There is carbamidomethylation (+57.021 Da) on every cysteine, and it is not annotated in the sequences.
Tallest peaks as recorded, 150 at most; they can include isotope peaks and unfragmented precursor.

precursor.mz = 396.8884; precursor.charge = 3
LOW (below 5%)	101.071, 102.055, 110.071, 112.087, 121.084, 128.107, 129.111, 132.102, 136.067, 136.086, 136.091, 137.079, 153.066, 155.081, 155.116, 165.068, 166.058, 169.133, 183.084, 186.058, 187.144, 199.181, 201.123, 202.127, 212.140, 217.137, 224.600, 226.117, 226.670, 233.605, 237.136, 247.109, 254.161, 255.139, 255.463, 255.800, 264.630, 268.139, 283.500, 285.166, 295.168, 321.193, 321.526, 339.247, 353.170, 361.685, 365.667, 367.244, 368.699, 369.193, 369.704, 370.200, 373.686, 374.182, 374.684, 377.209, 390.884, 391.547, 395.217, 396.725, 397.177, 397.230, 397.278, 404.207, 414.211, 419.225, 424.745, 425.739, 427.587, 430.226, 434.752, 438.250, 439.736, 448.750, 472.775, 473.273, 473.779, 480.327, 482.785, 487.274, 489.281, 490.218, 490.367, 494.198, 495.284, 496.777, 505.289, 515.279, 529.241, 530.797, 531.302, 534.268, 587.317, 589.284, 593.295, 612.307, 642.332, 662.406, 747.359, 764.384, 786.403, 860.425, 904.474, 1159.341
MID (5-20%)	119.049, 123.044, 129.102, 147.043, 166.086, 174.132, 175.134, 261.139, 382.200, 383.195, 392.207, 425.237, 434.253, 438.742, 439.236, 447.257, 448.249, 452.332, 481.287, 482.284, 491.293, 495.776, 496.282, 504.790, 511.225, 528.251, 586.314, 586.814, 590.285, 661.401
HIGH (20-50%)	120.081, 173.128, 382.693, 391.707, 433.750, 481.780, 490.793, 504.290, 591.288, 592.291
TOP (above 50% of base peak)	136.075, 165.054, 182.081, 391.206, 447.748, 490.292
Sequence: QRENPRLIY (firm, 99%)
Modified residues: none
Chemical formula: C52H85N17O15
Calculated mass: 1187.6411 Da
Mass error: +1.9 ppm
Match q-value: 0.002
Protein: Alpha-methylacyl-CoA racemase (AMACR, Q9UHK6)
Position in protein: 96-104
Protein's organism: Homo sapiens
Observed mass: 1187.643 Da
Order not shown by the fragments: P5-R6
Assignments: 101.071 a1+, 102.055 imm. E, 112.087 imm. R-NH3, 136.075 imm. Y, 137.079 imm. Y M+1, 182.081 y1+, 183.084 y1+ M+1, 254.161 internal PR, 264.630 b4++, 268.139 b2-NH3+, 285.166 b2+, 295.168 y2+, 367.244 internal PRL, 382.200 b6-H2O++, 382.693 b6-NH3++, 383.195 b6-NH3++ M+1, 390.884 p-H2O+++, 391.206 b6++, 391.707 b6++ M+1, 392.207 b6++ M+2, 414.211 b3+, 438.742 b7-H2O++, 439.236 b7-NH3++, 439.736 b7-NH3++ M+1, 447.748 b7++, 448.249 b7++ M+1, 448.750 b7++ M+2, 480.327 internal PRLI, 481.287 internal NPRL, 495.284 b8-H2O++, 495.776 b8-NH3++, 496.282 b8-NH3++ M+1, 504.290 b8++, 504.790 b8++ M+1, 505.289 b8++ M+2, 511.225 b4-NH3+, 528.251 b4+, 530.797 y8++, 531.302 y8++ M+1, 661.401 y5+, 662.406 y5+ M+1, 764.384 b6-NH3+

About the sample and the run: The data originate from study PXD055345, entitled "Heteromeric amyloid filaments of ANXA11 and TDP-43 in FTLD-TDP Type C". The sample was prepared from Homo sapiens. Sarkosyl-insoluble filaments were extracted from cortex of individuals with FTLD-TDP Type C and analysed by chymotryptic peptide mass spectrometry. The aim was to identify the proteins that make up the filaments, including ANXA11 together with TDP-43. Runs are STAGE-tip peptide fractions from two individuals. Sample conditions: material: prefrontal cortex, sarkosyl-insoluble filament extract; clinical group: FTLD-TDP type C; extract: sarkosyl-insoluble, chymotrypsin digest; fraction: 2. The proteins were cleaved with chymotrypsin. Instrument and fragmentation method: Q Exactive Plus, HCD.